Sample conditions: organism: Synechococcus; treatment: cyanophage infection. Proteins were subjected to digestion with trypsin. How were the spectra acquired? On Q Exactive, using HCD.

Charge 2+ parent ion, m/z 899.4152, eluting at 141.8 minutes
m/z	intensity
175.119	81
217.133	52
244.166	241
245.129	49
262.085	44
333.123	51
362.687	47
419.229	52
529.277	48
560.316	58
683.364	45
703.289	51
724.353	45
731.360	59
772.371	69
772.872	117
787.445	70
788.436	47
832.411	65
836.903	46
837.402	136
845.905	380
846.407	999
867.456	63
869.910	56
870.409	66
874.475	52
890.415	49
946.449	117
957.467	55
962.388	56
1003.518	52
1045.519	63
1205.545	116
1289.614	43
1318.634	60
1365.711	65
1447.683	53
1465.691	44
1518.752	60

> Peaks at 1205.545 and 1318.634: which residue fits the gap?
The step is 113.089; leucine or isoleucine (L/I) has residue mass 113.084 and matches it.

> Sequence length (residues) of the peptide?
It contains 17 residues.

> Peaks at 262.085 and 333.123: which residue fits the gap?
Taking the difference yields 71.038, in agreement with alanine (A), residue mass 71.037.

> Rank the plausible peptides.
GM[+15.9949]GAFLC[+57.0215]VSQGSDLDPK (0.99)

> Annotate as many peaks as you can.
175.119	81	unassigned
217.133	52	unassigned
244.166	241	y2
245.129	49	unassigned
262.085	44	b3
333.123	51	b4
362.687	47	unassigned
419.229	52	unassigned
529.277	48	b6-CH4SO
560.316	58	unassigned
683.364	45	unassigned
703.289	51	unassigned
724.353	45	y13-H2O(2+)
731.360	59	y7
772.371	69	unassigned
772.872	117	unassigned
787.445	70	unassigned
788.436	47	unassigned
832.411	65	unassigned
836.903	46	unassigned
837.402	136	unassigned
845.905	380	unassigned
846.407	999	unassigned
867.456	63	unassigned
869.910	56	unassigned
870.409	66	unassigned
874.475	52	unassigned
890.415	49	unassigned
946.449	117	y9
957.467	55	unassigned
962.388	56	unassigned
1003.518	52	unassigned
1045.519	63	y10
1205.545	116	y11
1289.614	43	unassigned
1318.634	60	y12
1365.711	65	unassigned
1447.683	53	y13-H2O
1465.691	44	y13
1518.752	60	unassigned

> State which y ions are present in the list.
y2, y7, y9, y10, y11, y12 and y13.